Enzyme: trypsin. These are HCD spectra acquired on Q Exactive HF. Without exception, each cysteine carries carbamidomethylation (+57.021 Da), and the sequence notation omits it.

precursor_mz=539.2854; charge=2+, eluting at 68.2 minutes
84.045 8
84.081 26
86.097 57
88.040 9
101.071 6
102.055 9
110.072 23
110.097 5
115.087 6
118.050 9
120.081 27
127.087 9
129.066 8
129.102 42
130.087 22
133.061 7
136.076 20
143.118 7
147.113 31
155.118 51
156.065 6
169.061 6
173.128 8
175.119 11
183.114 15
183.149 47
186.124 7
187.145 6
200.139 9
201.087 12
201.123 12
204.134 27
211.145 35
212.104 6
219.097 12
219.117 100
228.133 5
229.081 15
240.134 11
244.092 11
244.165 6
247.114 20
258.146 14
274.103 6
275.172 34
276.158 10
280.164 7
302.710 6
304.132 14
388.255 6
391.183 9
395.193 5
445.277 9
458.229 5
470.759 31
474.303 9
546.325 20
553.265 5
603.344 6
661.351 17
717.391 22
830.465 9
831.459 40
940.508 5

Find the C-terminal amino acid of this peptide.
Lysine, symbol K.

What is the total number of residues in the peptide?
11 residues long.

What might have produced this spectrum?
M(+15.99)VGLDTGLAGK
Conf.: 99%

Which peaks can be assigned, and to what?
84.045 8 unassigned
84.081 26 imm K-NH3
86.097 57 imm L/I
88.040 9 imm D
101.071 6 unassigned
102.055 9 unassigned
110.072 23 unassigned
110.097 5 unassigned
115.087 6 unassigned
118.050 9 unassigned
120.081 27 unassigned
127.087 9 unassigned
129.066 8 unassigned
129.102 42 y1-H2O
130.087 22 y1-NH3
133.061 7 unassigned
136.076 20 unassigned
143.118 7 unassigned
147.113 31 y1
155.118 51 unassigned
156.065 6 unassigned
169.061 6 unassigned
173.128 8 unassigned
175.119 11 unassigned
183.114 15 b2-CH4SO
183.149 47 unassigned
186.124 7 y2-H2O
187.145 6 unassigned
200.139 9 unassigned
201.087 12 unassigned
201.123 12 unassigned
204.134 27 y2
211.145 35 unassigned
212.104 6 unassigned
219.097 12 unassigned
219.117 100 a2
228.133 5 unassigned
229.081 15 unassigned
240.134 11 b3-CH4SO
244.092 11 unassigned
244.165 6 unassigned
247.114 20 b2
258.146 14 y3-NH3
274.103 6 internal DTG
275.172 34 y3
276.158 10 unassigned
280.164 7 unassigned
302.710 6 unassigned
304.132 14 b3
388.255 6 y4
391.183 9 unassigned
395.193 5 unassigned
445.277 9 y5
458.229 5 unassigned
470.759 31 unassigned
474.303 9 unassigned
546.325 20 y6
553.265 5 unassigned
603.344 6 unassigned
661.351 17 y7
717.391 22 unassigned
830.465 9 unassigned
831.459 40 y9
940.508 5 unassigned